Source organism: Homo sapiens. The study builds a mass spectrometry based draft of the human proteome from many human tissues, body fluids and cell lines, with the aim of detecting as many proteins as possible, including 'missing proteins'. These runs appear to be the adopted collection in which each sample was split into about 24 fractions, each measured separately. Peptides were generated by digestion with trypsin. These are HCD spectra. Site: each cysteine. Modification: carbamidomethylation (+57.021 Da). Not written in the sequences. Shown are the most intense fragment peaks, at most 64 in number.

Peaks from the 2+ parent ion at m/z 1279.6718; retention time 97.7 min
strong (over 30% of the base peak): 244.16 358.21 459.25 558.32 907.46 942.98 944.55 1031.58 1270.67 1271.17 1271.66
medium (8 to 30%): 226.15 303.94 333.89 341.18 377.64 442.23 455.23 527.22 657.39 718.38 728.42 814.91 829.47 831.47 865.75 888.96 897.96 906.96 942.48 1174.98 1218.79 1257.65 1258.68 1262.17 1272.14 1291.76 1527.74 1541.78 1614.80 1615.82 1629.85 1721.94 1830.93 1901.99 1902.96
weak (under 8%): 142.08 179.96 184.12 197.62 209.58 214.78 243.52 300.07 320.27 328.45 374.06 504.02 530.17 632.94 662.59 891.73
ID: (+42.01)-RYTIAALLSPYSYSTTAVVTNPK (0.99)
Modified residues: acetylation on the N-terminus
Chemical formula: C117H184N28O36
Theoretical neutral mass: 2557.3428 Da
Mass error: -5.4 ppm
Matched intensity: 66%
Bonds covered: 13 of 22
Protein's organism: Homo sapiens
Neutral mass: 2557.329 Da
Stretches of unproven order: R1-A6, P10-Y13, P22-K23
Fragment annotation:
244.16  y2
1031.58  b9
944.55  b8
1271.17  precursor-NH3^2+
459.25  y4
558.32  y5
942.98  b17-NH3^2+
907.46  b16-NH3^2+
358.21  y3
1270.67  precursor-H2O^2+
906.96  b16-H2O^2+
942.48  b17-H2O^2+
1527.74  y14
831.47  b7
657.39  y6
1614.80  y15
814.91  b14^2+
1541.78  b13
341.18  y3-NH3
226.15  y2-H2O
442.23  y4-NH3
728.42  y7
718.38  b6
829.47  y8
1830.93  b16